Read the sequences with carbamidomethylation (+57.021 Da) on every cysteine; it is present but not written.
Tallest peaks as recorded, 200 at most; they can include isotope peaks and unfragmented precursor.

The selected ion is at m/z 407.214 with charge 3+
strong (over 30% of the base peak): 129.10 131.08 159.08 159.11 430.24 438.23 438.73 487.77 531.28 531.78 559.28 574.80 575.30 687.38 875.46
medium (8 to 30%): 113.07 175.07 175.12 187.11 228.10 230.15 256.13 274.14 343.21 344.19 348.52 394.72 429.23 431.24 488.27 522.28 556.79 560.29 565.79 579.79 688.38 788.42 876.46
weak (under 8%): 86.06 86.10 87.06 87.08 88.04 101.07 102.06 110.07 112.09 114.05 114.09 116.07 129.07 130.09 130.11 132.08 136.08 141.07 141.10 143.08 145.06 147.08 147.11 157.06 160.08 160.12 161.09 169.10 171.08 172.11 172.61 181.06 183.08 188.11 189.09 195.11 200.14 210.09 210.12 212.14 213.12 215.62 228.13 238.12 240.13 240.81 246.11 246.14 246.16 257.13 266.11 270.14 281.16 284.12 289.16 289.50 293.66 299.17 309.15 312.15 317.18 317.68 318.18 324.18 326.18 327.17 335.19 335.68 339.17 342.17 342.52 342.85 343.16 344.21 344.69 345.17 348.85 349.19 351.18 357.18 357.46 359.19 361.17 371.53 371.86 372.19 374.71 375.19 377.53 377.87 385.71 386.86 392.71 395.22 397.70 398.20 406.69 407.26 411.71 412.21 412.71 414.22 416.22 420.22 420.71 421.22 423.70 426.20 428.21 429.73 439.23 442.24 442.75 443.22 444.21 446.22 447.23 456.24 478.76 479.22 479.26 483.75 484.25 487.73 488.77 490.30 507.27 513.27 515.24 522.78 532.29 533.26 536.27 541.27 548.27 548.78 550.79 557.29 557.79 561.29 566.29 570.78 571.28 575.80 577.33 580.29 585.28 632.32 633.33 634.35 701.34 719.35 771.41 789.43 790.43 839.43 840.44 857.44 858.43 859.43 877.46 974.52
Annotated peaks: 438.23 is y8²⁺ | 531.28 is y10²⁺ | 574.80 is y11²⁺ | 159.11 is int(SV-CO) | 559.28 is y5 | 131.08 is a2 | 875.46 is y8 | 575.30 is y11²⁺+i | 430.24 is y4 | 159.08 is b2 | 531.78 is y10²⁺+i | 687.38 is y6 | 438.73 is y8²⁺+i | 487.77 is y9²⁺ | 343.21 is y3 | 187.11 is int(SV) | 876.46 is y8+i | 565.79 is y11-H2O²⁺ | 344.19 is y6²⁺ | 788.42 is y7 | 560.29 is y5+i | 175.12 is y1 | 228.10 is b3-H2O | 256.13 is int(SPA) | 394.72 is y7²⁺ | 488.27 is y9²⁺+i | 230.15 is int(TK) | 522.28 is y10-H2O²⁺ | 429.23 is y8-H2O²⁺ | 274.14 is int(SSV) | 688.38 is y6+i | 431.24 is y4+i | 175.07 is int(SS) | 317.18 is a4 | 575.80 is y11²⁺+2i | 789.43 is y7+i | 172.11 is y3²⁺ | 532.29 is y10²⁺+2i | 141.07 is b2-H2O | 141.10 is int(PA-CO) | 147.08 is int(SS-CO) | 395.22 is y7²⁺+i | 102.06 is immonium E | 541.27 is y5-H2O | 522.78 is y10-H2O²⁺+i | 189.09 is int(ST) | 429.73 is y8-H2O²⁺+i | 335.68 is y6-NH3²⁺ | 566.29 is y11-H2O²⁺+i | 161.09 is int(ST-CO) | 446.22 is int(STKE) | 212.14 is int(TK-H2O) | 112.09 is immonium R-NH3 | 326.18 is y3-NH3 | 478.76 is y9-H2O²⁺ | 857.44 is y8-H2O | 439.23 is y8²⁺+2i | 344.21 is y3+i | 171.08 is int(ST-H2O) | 974.52 is y9 | 858.43 is y8-NH3 | 238.12 is int(SPA-H2O) | 344.69 is y6²⁺+i | 488.77 is y9²⁺+2i | 157.06 is int(SS-H2O) | 169.10 is int(PA) | 132.08 is a2+i | 160.12 is int(SV-CO)+i | 246.16 is y2 | 327.17 is b4-H2O | 533.26 is b6 | 188.11 is int(SV)+i | 361.17 is int(SSVS) | 160.08 is b2+i | 318.18 is a4+i | 385.71 is y7-H2O²⁺ | 561.29 is y5+2i | 246.11 is b3 | 877.46 is y8+2i | 335.19 is y6-H2O²⁺ | 215.62 is y4²⁺ | 359.19 is int(TKE) | 790.43 is y7+2i | 172.61 is y3²⁺+i | 345.17 is b4 | 479.26 is y9-H2O²⁺+i | 257.13 is int(SPA)+i | 515.24 is b6-H2O
Proposed peptides:
1) ASSVSTKESPAR - 0.99
Modified residues: none | Elemental formula: C49H86N16O20 | Intensity explained: 79% | Bond coverage: 11 of 11 | Organism: Homo sapiens | Observed mass: 1218.620 Da

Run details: Sample species: Homo sapiens. Conditions of this sample: strain: HEK293T; material: cells. The enzyme used for digestion was trypsin. The data were collected using HCD fragmentation.